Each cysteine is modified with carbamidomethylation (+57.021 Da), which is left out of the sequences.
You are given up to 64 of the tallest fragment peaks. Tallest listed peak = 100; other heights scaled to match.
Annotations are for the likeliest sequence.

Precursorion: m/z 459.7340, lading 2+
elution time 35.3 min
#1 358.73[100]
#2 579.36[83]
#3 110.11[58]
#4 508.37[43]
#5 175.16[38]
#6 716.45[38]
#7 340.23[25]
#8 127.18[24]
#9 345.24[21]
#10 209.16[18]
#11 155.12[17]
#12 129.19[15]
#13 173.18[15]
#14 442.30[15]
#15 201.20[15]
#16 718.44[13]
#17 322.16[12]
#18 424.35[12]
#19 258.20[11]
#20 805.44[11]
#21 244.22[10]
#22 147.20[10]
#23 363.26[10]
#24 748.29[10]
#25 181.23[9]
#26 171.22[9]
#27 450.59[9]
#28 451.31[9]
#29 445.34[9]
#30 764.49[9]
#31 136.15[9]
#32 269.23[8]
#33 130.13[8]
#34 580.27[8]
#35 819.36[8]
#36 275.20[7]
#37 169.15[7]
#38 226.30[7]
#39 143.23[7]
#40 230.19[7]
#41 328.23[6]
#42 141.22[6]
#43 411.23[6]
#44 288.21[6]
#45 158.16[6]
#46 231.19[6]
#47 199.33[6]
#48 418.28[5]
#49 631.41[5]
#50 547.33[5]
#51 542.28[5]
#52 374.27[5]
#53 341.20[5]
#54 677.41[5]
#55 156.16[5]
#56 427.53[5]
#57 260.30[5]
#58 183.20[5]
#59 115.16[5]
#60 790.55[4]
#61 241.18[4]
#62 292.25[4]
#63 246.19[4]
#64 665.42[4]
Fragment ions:
mz,ion
288.21,y2
345.24,y3
508.37,y4
579.36,y5
716.45,y6
358.73,y6++
424.35,y7++
340.23,b3
411.23,b4
631.41,b6
158.16,y1-NH3
328.23,y3-NH3
322.16,b3-H2O
175.16,y1 or a2
450.59,precursor-H2O++
110.11,immonium H
136.15,immonium Y
580.27,y5 isotope
Leading candidate: AMHAYGLR
Match confidence: 0.99
Mods: none | Elemental formula: C40H63N13O10S | Explained intensity: 55% | Protein: DNA-directed RNA polymerase (SPN3US_0034, G5DEC7) | Location: 199-206 | Measured neutral mass: 917.453 Da

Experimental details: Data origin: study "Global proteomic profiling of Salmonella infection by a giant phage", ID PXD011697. The biological source of the sample is Salmonella phage SPN3US. Recorded for this sample: material: cells; medium: M9CA medium with glucose. The digest was prepared with trypsin. The instrument was Orbitrap Fusion Lumos. Fragment tolerance: 0.5 m/z.